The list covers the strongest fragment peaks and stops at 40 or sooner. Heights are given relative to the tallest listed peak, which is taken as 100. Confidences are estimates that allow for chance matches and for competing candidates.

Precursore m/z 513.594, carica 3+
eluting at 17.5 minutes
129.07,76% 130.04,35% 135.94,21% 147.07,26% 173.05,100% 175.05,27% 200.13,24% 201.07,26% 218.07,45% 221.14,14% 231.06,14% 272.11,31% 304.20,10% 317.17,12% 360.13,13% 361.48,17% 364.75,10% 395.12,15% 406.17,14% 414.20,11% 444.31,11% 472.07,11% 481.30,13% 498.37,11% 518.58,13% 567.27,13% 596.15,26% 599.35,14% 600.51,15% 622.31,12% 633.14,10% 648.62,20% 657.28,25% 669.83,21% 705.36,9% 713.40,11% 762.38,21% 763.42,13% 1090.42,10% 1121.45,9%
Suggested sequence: SLFTEAQSKDVDAK
Reliability: very strong, 99%
Modifications: none | Chemical formula: C66H107N17O25 | Monoisotopic mass: 1537.7624 Da | Intensity explained: 53% | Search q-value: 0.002 | Neutral mass: 1537.760 Da | Residues whose order the peaks leave open: S1-L2, A6-Q7, S8-D12
Interpreted peaks:
m/z 129.07: y1-H2O
m/z 147.07: y1
m/z 173.05: a2
m/z 200.13: y2-H2O
m/z 201.07: b2
m/z 218.07: y2
m/z 414.20: y4-H2O
m/z 481.30: y9^2
m/z 596.15: y11^2
m/z 657.28: y6-H2O
m/z 669.83: y12^2
m/z 762.38: y7
m/z 763.42: y7 iso1
m/z 1090.42: y10

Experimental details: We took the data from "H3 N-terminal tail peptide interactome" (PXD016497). organism=Xenopus laevis. Digestion was done with trypsin. Fragment spectra were generated by HCD and measured on Orbitrap Fusion. Fragment masses are of low resolution, good to about 0.5 m/z.